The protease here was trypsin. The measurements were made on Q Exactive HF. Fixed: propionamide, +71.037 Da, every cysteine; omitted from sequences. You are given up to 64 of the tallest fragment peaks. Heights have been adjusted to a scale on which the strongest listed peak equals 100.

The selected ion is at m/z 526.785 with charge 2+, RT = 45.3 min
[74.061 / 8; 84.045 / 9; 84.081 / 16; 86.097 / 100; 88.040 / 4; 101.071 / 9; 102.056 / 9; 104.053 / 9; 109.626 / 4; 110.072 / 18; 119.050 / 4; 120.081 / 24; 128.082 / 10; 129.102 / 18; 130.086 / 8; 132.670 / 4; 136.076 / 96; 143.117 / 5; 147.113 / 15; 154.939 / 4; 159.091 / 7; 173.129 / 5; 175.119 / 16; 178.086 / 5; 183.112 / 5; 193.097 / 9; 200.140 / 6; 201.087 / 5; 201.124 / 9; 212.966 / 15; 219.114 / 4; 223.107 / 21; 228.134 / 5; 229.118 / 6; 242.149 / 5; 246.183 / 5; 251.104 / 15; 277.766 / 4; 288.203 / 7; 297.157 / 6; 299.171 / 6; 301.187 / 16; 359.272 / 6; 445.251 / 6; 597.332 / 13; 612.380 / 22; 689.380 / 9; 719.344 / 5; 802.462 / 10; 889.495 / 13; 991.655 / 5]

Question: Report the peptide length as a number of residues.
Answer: Length: 9 residues.

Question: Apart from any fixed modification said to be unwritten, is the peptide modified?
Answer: None to report.

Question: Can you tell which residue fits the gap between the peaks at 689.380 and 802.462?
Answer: The spacing comes out at 113.082. That corresponds to leucine or isoleucine (L/I), residue mass 113.084.

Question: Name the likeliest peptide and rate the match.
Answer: YSLTNDIVK, probability 99%

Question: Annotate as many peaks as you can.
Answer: 86.097: L/I immonium; 136.076: Y immonium; 223.107: a2; 129.102: y1-H2O; 84.081: K-NH3 immonium; 147.113: y1; 251.104: b2; 889.495: y8; 802.462: y7; 689.380: y6; 201.124: internal SL; 74.061: T immonium; 130.086: y1-NH3; 229.118: internal DI; 445.251: y8^2; 359.272: y3; 246.183: y2; 173.129: internal SL-CO; 183.112: internal SL-H2O; 88.040: D immonium

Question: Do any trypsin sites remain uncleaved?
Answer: It has none.